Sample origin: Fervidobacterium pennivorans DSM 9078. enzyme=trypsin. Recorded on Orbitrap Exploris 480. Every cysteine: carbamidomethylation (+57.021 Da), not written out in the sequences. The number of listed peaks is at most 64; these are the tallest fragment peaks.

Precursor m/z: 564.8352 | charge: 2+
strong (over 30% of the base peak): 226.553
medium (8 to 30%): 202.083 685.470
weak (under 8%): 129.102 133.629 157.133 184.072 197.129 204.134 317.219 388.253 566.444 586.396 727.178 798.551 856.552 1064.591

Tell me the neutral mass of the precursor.
By the relation M = (m/z − 1.00728) × 2, M is 1127.656 Da.

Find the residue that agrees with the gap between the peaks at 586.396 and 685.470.
Gap of 99.074 observed, consistent with residue mass 99.068 for valine (V).

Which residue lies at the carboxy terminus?
K, that is, lysine.

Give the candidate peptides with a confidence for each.
* NSEIVVVAIGK (0.99)

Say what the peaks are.
202.083  b2
685.470  y7
586.396  y6
388.253  y4
798.551  y8
317.219  y3
204.134  y2
129.102  y1-H2O
184.072  b2-H2O

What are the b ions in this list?
b2.

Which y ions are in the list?
y2, y3, y4, y6, y7 and y8.

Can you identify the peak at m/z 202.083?
Identity of m/z 202.083: b2 - the first 2 residues (NS), charge 1+.